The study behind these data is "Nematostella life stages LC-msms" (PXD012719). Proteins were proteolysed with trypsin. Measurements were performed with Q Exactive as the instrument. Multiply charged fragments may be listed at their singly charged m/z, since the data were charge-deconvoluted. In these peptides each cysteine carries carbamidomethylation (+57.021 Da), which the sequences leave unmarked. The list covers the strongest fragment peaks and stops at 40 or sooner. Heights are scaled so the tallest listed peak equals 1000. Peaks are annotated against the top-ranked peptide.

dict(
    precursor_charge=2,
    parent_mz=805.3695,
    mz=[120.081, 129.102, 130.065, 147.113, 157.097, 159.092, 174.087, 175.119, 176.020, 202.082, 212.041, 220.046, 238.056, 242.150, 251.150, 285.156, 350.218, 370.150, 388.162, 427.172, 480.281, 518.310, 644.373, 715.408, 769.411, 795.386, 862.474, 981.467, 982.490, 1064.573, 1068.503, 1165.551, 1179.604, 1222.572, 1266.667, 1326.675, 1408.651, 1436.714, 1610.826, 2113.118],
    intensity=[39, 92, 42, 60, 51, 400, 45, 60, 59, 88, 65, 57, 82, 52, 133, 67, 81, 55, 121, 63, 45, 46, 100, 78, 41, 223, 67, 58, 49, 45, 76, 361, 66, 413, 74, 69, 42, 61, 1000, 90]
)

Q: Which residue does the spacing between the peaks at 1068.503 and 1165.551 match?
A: The residue mass of proline (P) is 97.053, which matches the gap of 97.048.

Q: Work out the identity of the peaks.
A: y1-18 129.10 | y1 147.11 | imm. W 159.09 | a2 174.09 | b2 202.08 | b3-18 370.15 | b3 388.16 | b4-18 427.17 | y4 480.28 | y7 795.39 | y8 981.47 | y9 1068.50 | y10 1165.55 | y11 1222.57 | y12 1408.65

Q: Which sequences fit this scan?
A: NSWGPSWGEEGYIK (prob. 0.99)

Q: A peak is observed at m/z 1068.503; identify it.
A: m/z 1068.503 represents y9, namely the last 9 residues (SWGEEGYIK), charge 1+.

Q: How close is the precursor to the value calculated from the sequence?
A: With a calculated m/z of 805.3677, the error comes to +2.2 ppm.

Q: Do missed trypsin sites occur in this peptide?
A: No missed cleavages.

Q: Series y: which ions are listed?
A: y1, y4, y7, y8, y9, y10, y11 and y12.